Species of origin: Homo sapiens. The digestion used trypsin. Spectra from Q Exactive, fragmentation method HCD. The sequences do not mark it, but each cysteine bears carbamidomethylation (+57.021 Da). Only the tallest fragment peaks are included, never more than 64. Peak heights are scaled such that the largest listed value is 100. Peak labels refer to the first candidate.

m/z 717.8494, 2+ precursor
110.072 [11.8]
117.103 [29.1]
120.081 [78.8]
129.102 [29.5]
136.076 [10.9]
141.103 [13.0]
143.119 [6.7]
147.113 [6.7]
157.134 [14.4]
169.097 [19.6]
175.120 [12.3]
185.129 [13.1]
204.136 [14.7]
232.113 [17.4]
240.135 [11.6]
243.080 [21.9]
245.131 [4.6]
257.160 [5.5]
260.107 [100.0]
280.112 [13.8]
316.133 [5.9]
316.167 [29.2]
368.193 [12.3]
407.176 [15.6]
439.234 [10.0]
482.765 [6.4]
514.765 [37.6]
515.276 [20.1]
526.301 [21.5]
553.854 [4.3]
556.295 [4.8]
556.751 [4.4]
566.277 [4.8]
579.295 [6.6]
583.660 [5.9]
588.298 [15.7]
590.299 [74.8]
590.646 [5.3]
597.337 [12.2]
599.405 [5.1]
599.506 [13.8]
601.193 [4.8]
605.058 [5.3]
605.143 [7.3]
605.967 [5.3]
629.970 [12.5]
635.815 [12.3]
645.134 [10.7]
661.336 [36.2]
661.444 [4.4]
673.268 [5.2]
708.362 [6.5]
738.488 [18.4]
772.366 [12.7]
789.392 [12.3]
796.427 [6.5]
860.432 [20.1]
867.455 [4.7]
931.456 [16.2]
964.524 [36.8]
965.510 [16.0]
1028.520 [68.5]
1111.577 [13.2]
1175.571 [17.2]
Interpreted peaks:
ion	m/z
y1	147.113
y5	590.299
y6	661.336
y7	789.392
y8	860.432
y10	1028.520
y10++	514.765
y11++	588.298
b2	260.107
b3	407.176
y1-H2O	129.102
y2-H2O	257.160
y5-CH4SO	526.301
y6-CH4SO	597.337
y7-NH3	772.366
y8-CH4SO	796.427
y10-CH4SO	964.524
y10-CH4SO++	482.765
y11-CH4SO++	556.295
a2	232.113
int PA-CO	141.103
int PA	169.097
int PAA	240.135
int FP	245.131
int PAM[+15.9949]	316.133
int FPA	316.167
int PAAQ	368.193
int PAAQA	439.234
immonium F	120.081
Shortlist:
1. VCFPAAQAPAM[+15.9949]QK: secure, 99%
Modified residues: oxidation on M11
Monoisotopic mass: 1433.6795 Da
Intensity explained: 66%
Source protein: BCL-6 corepressor-like protein 1 (BCORL1, Q5H9F3)
Observed mass: 1433.684 Da
Residues whose order the peaks leave open: V1-C2, P4-A5, P9-Q12